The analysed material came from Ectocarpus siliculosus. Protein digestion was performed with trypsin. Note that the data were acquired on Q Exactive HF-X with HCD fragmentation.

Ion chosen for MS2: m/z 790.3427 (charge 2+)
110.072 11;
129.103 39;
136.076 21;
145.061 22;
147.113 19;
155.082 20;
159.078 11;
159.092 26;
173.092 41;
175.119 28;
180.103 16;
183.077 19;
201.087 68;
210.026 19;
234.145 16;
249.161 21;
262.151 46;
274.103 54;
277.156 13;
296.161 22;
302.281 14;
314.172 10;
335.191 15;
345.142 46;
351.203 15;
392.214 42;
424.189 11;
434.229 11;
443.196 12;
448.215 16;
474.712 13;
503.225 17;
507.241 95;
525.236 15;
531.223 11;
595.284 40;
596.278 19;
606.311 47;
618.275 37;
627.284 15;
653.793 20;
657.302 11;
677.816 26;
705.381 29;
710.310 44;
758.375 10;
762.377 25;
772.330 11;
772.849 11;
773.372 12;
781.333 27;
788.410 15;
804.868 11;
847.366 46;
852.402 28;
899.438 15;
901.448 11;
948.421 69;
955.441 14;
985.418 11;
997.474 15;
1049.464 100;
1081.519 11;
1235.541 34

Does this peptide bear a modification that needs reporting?
None to report.

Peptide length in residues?
14 residues long.

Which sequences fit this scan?
SGEAWTTHDFGESR [almost certain]

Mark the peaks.
y(1) 175.12
y(2) 262.15
y(4) 448.22
y(5) 595.28
y(6) 710.31
y(7) 847.37
y(7)++ 424.19
y(8) 948.42
y(8)++ 474.71
y(9) 1049.46
y(9)++ 525.24
y(10) 1235.54
y(10)++ 618.28
y(11)++ 653.79
b(2) 145.06
b(3) 274.10
b(4) 345.14
b(5) 531.22
a(5) 503.23
precursor-H2O++ 781.33
int(EA-CO) 173.09
int(EA-H2O) 183.08
int(EA) 201.09
imm H 110.07
imm W 159.09

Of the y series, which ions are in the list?
y1, y2, y4, y5, y6, y7, y8, y9, y10 and y11.

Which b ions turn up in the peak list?
b2, b3, b4 and b5.

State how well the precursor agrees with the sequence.
Against the calculated m/z of 790.3422, the error is +0.6 ppm.